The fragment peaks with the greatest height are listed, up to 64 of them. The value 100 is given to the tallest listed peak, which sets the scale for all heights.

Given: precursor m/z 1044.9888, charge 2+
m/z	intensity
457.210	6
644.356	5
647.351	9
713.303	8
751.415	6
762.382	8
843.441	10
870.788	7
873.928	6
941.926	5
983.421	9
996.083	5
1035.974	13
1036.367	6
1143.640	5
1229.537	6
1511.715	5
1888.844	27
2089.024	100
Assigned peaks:
mz,ion
983.42,y8
1888.84,y16
647.35,b5
762.38,b6
713.30,y13-17(2+)
843.44,b7-18
1035.97,prec-18(2+)
Candidate peptides: {"TVLFWDVGSTFDTDC(+57.02)PTK": 0.60}

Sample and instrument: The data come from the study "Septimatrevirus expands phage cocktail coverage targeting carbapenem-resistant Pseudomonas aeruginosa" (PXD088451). Enzymatic digestion was performed using trypsin. The mass spectrometer used for acquisition was timsTOF HT.